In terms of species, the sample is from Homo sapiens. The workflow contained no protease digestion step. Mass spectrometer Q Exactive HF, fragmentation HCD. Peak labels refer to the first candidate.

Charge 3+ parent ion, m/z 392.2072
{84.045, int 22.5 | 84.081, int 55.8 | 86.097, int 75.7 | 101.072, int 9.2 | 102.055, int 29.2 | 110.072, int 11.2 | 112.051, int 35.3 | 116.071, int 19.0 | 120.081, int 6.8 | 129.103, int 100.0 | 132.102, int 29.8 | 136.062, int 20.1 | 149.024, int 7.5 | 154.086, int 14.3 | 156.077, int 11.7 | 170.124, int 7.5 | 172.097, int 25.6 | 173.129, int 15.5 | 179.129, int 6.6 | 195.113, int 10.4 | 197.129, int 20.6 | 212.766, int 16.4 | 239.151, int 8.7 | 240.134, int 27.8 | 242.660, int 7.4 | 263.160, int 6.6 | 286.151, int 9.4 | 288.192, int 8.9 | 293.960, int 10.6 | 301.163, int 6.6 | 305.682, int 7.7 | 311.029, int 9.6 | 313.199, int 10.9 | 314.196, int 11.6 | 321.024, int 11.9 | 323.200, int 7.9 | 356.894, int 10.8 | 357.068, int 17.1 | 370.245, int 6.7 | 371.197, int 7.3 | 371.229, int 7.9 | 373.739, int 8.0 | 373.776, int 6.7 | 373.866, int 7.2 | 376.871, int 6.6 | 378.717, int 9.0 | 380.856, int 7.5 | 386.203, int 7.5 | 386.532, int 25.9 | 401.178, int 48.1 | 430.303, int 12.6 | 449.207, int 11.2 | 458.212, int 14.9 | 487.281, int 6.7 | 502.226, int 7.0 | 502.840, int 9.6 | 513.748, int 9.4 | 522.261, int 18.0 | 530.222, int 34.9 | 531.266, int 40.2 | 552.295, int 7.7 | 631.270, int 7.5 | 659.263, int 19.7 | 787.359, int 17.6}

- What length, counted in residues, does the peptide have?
  A total of 9 residues.

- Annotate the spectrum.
  y1 (132.10) | y5++ (323.20) | b2 (286.15) | b3 (401.18) | b4 (530.22) | b5 (659.26) | b6 (787.36) | b7++ (458.21) | b8++ (522.26) | y3-H2O (370.25) | y3-NH3 (371.23) | y5-H2O++ (314.20) | y6-H2O++ (378.72) | b7-H2O++ (449.21) | b8-NH3++ (513.75) | a4 (502.23) | a5 (631.27) | precursor-H2O+++ (386.20) | precursor-NH3+++ (386.53) | imm. E-H2O (84.05) | imm. K-NH3 (84.08) | imm. L/I (86.10) | imm. Q (101.07) | imm. E (102.06)

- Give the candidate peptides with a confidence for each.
  REDEEKQKL (high, 99%)

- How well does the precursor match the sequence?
  Using the theoretical m/z of 392.2069, one obtains an error of +0.7 ppm.